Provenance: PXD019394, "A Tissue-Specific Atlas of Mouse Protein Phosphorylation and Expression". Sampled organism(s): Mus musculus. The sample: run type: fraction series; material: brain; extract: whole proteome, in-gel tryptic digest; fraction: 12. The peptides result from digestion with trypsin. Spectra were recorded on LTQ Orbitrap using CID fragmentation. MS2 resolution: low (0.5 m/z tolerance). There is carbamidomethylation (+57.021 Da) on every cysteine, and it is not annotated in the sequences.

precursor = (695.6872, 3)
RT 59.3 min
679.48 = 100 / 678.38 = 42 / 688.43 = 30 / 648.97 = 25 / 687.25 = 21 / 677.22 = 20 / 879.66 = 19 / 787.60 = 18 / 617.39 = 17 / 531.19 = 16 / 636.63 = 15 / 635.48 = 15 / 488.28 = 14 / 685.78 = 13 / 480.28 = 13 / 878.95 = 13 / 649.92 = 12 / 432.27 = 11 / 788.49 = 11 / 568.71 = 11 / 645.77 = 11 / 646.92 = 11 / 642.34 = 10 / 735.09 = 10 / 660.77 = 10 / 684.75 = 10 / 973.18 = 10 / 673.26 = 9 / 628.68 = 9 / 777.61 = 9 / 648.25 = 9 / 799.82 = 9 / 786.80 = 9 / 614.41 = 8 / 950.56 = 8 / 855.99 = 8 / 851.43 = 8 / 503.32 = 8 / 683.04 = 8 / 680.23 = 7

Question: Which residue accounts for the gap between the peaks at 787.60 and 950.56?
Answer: The gap is 162.96, which matches tyrosine (Y), residue mass 163.06.

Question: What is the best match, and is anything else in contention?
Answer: AAWGKIGGHGAEYVAEALER
Conf.: firm

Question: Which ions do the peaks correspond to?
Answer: 488.28 (y4), 568.71 (b12++), 617.39 (y5), 673.26 (y12++), 688.43 (y6), 735.09 (b15++), 786.80 (y15++), 787.60 (y7), 788.49 (y7 iso1), 799.82 (b16++), 878.95 (y17++), 950.56 (y8)